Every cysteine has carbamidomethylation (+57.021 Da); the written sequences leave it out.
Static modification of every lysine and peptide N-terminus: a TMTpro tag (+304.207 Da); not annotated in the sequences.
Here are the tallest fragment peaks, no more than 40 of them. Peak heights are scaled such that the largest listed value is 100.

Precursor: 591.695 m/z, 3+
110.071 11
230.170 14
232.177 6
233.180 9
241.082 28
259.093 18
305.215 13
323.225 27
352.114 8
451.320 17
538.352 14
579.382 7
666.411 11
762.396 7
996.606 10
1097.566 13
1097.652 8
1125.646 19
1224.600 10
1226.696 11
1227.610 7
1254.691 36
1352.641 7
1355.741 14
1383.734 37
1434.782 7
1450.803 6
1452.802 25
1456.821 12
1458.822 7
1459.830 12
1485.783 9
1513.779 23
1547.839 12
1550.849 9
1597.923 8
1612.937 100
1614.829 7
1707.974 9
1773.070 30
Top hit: LNDDKQK
Probability correct: 90%
Modified residues: only the fixed ones; Molecular formula: C59[13C]21H136N14[15N]6O23; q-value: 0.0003; Protein: peptidylprolyl isomerase (Fkbp3, A0A8I6AGJ8); Protein positions: 90-96; Organism: Rattus norvegicus; Neutral mass: 1772.063 Da; Residues whose order the peaks leave open: L1-D4
Peak identities:
451.320,y1
579.382,y2
762.396,b4
1773.070,precursor
305.215,intact tag

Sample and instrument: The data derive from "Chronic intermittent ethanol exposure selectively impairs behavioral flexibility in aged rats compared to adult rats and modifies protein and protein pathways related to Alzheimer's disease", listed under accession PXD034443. The origin of the sample is Rattus norvegicus. Recorded for this sample: material: hippocampus; time: aged (70 weeks old at start); tmt mix: ethanol gavage and water gavage rats; fraction: 8. The peptides result from digestion with trypsin. Analysis was carried out on Q Exactive HF.